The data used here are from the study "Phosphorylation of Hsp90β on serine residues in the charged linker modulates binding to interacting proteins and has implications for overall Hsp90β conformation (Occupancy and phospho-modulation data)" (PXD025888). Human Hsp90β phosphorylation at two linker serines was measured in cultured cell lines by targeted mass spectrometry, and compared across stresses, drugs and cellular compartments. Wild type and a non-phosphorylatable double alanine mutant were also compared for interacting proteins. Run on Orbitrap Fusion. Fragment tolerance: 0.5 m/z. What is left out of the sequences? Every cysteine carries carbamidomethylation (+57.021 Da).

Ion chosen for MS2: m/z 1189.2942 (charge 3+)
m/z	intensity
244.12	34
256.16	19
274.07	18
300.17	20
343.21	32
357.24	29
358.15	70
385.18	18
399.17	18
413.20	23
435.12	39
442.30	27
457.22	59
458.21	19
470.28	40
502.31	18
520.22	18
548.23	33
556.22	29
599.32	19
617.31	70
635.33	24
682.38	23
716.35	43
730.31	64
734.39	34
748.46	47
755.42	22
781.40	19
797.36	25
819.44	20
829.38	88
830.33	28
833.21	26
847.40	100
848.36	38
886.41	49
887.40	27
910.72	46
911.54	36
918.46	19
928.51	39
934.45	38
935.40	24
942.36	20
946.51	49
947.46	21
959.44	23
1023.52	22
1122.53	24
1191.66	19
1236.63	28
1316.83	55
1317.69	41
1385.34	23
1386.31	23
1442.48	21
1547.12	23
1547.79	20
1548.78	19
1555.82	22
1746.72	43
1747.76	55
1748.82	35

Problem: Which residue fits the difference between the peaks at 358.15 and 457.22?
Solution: The gap amounts to 99.07; the matching residue is valine (V) at residue mass 99.07.

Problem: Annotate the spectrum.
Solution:
  358.15 b3
  457.22 b4
  1316.83 y22++
  1747.76 y14 iso1
  910.72 b16++
  1746.72 y14
  716.35 y6
  470.28 y4
  934.45 b8
  357.24 y3
  556.22 b5
  797.36 b7
  1122.53 y9
  935.40 b8 iso1
  1385.34 y23++
  959.44 y8 or b17++
  1023.52 b18++
  1555.82 y26++
  942.36 y15++ or y8-NH3
  1191.66 a11
  458.21 b4 iso1
  256.16 y2
  399.17 b7++

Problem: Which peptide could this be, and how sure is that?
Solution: DNQVVQLHPSTVLDHK[Label:13C(6)15N(2)]PEWVLYNEFVLTTK[Label:13C(6)15N(2)]
ID confidence: near certain

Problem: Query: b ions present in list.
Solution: b3, b4, b5, b7, b8, b16 and b18.

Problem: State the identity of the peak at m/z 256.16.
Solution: The ion at m/z 256.16 is y2, corresponding to the last 2 residues (TK), charge 1+.

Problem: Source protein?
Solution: ATP-dependent RNA helicase DHX15 (DHX15, O43143), residues 715 to 744.